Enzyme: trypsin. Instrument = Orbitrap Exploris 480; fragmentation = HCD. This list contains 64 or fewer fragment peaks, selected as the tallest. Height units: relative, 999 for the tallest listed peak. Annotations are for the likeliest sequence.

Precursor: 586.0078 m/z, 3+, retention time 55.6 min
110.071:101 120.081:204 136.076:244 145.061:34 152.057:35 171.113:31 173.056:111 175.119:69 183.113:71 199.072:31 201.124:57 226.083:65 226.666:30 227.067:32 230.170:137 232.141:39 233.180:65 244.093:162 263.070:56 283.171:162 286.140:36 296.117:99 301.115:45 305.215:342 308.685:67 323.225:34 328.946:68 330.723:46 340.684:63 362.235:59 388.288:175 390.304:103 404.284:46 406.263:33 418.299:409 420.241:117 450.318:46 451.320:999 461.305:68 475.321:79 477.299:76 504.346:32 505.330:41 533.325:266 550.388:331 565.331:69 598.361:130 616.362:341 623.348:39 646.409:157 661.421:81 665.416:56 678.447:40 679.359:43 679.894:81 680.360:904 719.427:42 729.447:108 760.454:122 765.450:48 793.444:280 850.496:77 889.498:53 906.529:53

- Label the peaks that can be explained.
  451.320 = y1, 550.388 = y2, 678.447 = y3, 850.496 = y5, 418.299 = b1, 565.331 = b2, 680.360 = b3, 793.444 = b4, 906.529 = b5, 661.421 = y3-NH3, 616.362 = b3-CH4SO, 729.447 = b4-CH4SO, 390.304 = a1, 765.450 = a4, 145.061 = internal GD-CO, 171.113 = internal LG, 173.056 = internal GD, 244.093 = internal DQ, 263.070 = internal M[Oxidation]D, 286.140 = internal LGD, 301.115 = internal GDQ, 305.215 = cleaved tag

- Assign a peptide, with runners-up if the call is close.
  [TMTpro]-IM[Oxidation]DLLGDQVK[TMTpro], probability 99%